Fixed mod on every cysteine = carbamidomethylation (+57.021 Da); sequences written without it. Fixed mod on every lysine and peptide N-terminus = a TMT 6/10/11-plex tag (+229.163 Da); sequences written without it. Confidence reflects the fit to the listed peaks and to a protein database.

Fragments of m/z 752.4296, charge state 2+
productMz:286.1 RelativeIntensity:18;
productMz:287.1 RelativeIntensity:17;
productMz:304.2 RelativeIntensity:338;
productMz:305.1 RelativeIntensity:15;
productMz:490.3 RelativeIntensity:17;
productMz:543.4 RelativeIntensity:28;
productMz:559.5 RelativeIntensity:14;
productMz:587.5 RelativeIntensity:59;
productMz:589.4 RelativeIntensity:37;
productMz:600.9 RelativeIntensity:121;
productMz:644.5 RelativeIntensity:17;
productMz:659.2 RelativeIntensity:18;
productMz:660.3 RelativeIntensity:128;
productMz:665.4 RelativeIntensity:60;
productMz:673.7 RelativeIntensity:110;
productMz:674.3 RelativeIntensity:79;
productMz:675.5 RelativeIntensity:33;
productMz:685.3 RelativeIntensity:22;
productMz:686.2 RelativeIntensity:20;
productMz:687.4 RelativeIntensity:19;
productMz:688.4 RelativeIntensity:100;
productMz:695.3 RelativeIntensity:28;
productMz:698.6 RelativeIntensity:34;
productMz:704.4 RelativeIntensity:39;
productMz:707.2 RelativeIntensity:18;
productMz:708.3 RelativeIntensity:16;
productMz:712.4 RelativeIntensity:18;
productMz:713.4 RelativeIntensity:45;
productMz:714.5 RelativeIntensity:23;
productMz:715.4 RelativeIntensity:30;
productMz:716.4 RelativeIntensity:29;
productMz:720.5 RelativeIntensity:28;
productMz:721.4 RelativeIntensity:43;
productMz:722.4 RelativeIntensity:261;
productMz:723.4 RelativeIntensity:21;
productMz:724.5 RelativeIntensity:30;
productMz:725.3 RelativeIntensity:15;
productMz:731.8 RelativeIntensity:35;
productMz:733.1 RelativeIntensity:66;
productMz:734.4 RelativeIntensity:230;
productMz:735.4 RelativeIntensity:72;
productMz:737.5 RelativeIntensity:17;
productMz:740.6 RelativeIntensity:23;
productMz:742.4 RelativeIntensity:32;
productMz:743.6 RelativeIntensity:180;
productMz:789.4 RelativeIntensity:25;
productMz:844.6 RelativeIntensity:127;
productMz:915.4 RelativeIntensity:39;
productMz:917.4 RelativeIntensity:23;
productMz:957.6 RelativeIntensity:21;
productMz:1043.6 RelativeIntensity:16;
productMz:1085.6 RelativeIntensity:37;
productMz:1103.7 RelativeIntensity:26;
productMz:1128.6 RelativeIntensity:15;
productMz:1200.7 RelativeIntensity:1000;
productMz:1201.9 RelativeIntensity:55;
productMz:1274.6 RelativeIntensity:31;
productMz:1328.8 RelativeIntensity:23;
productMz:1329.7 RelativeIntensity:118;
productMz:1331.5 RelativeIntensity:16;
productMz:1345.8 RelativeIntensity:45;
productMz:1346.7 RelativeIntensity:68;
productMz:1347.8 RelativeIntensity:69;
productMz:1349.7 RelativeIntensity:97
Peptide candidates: {"KQELQDER": "99%"}
PTMs: only the fixed ones | Elemental formula: C58[13C]8H112N16[15N]2O21 | Theoretical neutral mass: 1502.8459 Da | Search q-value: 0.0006 | Species: Homo sapiens | Observed mass: 1502.845 Da | Residues the ladder does not order: none
Ion assignments: 304.2 y2; 660.3 y5; 789.4 y6; 917.4 y7; 587.5 b1; 715.4 b2; 844.6 b3; 957.6 b4; 1085.6 b5; 1200.7 b6; 600.9 b6^2+; 1329.7 b7; 743.6 p-H2O^2+

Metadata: Sample organism: Homo sapiens. Recorded for this sample: fraction: 18. Enzyme used for proteolysis: trypsin. For these measurements the instrument was Orbitrap Fusion Lumos and fragmentation was done by CID. Fragment m/z values are accurate only to about 0.5.